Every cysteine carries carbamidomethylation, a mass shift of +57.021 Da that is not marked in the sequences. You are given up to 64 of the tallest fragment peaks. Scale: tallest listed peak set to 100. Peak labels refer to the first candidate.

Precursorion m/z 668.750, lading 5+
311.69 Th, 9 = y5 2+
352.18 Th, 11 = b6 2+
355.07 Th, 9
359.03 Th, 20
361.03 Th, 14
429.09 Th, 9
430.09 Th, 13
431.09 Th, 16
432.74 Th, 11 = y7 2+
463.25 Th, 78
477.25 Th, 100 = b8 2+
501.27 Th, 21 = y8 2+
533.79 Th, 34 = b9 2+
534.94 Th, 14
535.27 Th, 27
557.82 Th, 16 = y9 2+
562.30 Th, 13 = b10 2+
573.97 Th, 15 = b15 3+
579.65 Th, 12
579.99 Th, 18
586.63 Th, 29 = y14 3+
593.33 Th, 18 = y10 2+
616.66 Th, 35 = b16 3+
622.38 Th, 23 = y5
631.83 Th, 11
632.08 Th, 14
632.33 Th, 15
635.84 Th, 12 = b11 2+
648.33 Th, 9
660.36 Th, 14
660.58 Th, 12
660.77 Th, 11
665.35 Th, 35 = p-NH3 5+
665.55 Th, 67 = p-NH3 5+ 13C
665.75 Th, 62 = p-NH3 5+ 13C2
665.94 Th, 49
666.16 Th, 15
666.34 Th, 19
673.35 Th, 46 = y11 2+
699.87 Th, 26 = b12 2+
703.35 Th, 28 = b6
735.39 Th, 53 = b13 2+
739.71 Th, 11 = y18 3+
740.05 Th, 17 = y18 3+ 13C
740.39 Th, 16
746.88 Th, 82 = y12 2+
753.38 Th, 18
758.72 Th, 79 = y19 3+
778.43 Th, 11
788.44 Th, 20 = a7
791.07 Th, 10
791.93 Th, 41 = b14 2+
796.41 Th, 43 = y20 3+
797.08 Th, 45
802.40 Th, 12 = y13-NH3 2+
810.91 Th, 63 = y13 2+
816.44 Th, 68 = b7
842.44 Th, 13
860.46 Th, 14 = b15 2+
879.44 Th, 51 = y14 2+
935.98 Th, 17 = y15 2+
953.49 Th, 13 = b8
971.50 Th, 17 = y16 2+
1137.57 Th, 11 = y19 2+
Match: YSRPAQLHIGFQALHQFCALHNQPPRPR (prob. 99%)
Modified residues: only the fixed ones
Chemical formula: C150H227N49O37S
Matched intensity: 70%
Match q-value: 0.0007
From protein: Ubiquitin-like modifier-activating enzyme 1 (Uba1, Q02053)
Residues: 323-350
Precursor neutral mass: 3338.714 Da

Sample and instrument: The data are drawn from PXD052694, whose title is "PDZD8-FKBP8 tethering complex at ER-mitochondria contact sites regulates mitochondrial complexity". The sample was prepared from Mus musculus. Conditions of this sample: strain: Neuro2a; material: cells; genotype: Pdzd8-V5-TurboID knock-in; treatment: biotin; dose: 50 µM; time: 30 min; medium: DMEM complete; extract: streptavidin-enriched biotinylated peptides. For digestion, trypsin was used. MS used: Q Exactive.